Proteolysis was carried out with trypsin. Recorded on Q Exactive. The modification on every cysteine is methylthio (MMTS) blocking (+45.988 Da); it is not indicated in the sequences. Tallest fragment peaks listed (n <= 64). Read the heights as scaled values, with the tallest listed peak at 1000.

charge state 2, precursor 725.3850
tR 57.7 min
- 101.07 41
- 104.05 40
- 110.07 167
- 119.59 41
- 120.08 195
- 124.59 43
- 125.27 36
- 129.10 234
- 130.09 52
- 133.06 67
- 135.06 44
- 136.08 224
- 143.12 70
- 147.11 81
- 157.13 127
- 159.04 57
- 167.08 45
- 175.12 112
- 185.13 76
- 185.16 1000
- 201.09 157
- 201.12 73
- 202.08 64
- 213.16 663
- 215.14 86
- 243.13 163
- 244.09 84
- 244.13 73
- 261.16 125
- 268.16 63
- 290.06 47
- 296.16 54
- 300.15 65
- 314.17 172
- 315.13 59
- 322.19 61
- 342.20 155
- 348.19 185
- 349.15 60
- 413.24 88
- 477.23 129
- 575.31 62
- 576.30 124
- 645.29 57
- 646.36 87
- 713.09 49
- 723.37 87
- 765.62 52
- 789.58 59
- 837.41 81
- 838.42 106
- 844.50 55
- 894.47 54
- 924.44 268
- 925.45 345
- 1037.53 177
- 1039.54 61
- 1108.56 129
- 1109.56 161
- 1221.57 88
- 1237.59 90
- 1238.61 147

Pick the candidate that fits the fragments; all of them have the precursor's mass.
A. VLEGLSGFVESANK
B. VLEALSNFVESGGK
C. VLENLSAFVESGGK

B, VLEALSNFVESGGK. Counting the matched b and y ions gives 6 for A, 13 for B and 10 for C.

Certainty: 0.99
Ions assigned: 120.08 is imm F, 129.10 is y1-H2O, 130.09 is y1-NH3, 147.11 is y1, 157.13 is int. AL-CO, 185.13 is int. AL, 185.16 is a2, 201.09 is int. EA, 201.12 is int. LS, 202.08 is int. SN, 213.16 is b2, 215.14 is int. LE-CO, 243.13 is int. LE, 244.13 is y3-NH3, 261.16 is y3, 296.16 is int. LEA-H2O, 314.17 is int. LEA, 342.20 is b3, 348.19 is y4, 349.15 is int. SNF, 413.24 is b4, 477.23 is y5, 576.30 is y6, 723.37 is y7, 837.41 is y8, 924.44 is y9, 1037.53 is y10, 1108.56 is y11, 1109.56 is y11 isotope